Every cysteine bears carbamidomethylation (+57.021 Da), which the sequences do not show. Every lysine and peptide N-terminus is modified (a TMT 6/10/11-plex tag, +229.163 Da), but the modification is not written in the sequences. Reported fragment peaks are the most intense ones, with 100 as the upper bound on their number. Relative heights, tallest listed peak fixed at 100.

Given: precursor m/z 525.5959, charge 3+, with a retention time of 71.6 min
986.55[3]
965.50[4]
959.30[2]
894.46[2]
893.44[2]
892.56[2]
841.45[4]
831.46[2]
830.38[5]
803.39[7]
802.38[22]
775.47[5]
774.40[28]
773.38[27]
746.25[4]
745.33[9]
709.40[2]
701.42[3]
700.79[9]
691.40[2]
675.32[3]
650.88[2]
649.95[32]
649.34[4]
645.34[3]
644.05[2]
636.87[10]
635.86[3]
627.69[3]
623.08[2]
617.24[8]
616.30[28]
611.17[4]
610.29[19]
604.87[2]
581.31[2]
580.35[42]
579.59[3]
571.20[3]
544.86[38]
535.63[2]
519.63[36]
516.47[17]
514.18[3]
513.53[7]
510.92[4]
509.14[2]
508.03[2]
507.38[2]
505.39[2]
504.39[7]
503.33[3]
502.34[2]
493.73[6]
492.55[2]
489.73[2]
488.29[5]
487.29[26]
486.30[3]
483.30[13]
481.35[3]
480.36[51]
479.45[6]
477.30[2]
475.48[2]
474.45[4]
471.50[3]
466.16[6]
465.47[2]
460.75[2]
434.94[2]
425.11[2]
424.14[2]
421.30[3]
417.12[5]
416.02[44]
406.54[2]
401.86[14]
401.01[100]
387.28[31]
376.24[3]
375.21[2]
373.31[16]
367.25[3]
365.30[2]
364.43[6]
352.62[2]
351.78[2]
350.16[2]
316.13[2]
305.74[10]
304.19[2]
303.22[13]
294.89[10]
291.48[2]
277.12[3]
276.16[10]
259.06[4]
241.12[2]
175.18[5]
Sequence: HGGEYGEEALQR, 0.99
Modified residues: only the fixed ones | Chemical formula: C64[13C]4H104N19[15N]O23 | Theoretical neutral mass: 1573.7688 Da | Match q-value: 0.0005 | Neutral mass: 1573.766 Da | Termini: one end was not made by the enzyme | Order not shown by the fragments: G2-E4
Peak labels: 175.18 y1, 303.22 y2, 305.74 b4(2+), 367.25 b1, 373.31 y6(2+), 387.28 b5(2+), 416.02 b6(2+), 480.36 b7(2+), 483.30 y8(2+), 487.29 y4, 488.29 y4 isotope, 519.63 precursor-H2O(3+), 544.86 b8(2+), 580.35 b9(2+), 604.87 y11(2+), 610.29 b4, 611.17 b4 isotope, 616.30 y5, 617.24 y5 isotope, 636.87 b10(2+), 700.79 b11(2+), 745.33 y6, 746.25 y6 isotope, 773.38 b5, 802.38 y7, 803.39 y7 isotope, 830.38 b6, 831.46 b6 isotope, 965.50 y8

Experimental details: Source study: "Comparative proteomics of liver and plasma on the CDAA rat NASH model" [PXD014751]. The analysed material came from Rattus norvegicus. Sample details: strain: Han Wistar (RjHan:WI); time: 12 weeks on diet; diet: CDAA and CSAA animals mixed in one TMT plex. Protein cleavage by trypsin. Run on Orbitrap Fusion Lumos, fragmented with CID. Expect fragment mass errors of up to 0.5 m/z.